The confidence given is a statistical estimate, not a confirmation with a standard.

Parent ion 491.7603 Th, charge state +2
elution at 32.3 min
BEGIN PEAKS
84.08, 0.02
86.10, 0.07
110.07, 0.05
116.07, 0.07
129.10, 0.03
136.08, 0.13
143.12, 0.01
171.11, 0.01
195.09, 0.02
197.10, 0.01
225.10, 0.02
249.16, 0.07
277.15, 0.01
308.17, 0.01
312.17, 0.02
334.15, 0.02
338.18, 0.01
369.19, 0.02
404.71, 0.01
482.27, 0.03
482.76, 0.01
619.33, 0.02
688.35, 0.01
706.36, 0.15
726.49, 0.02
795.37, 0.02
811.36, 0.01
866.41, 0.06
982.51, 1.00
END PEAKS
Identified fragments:
312.17	y(3)
369.19	y(4)
482.27	y(5)
619.33	y(6)
706.36	y(7)
277.15	b(2)
404.71	b(7) 2+
688.35	y(7)-H2O
249.16	a(2)
482.76	prec-H2O 2+
982.51	prec
308.17	internal-HLG
338.18	internal-ISH
86.10	immonium L/I
110.07	immonium H
136.08	immonium Y
Proposed peptides: {"YISHLGHGV": "99%"}
Modifications: none
Chemical formula: C45H67N13O12
Precursor error: +2.9 ppm
Explained intensity: 83%
Bond coverage: 6 of 8
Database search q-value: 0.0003
Organism: Homo sapiens
Precursor neutral mass: 981.506 Da
Residues whose order the peaks leave open: Y1-I2, G8-V9

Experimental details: organism=Homo sapiens. The sample: run type: fraction series; strain: SK-N-MC expressing HLA-A*02:01; material: cells; health: Ewing sarcoma; treatment: untreated; extract: HLA class I peptides (bb7.2 immunoprecipitation); fraction: 5. Data were acquired on peptides that had not been treated with a protease. Data were collected on Orbitrap Fusion.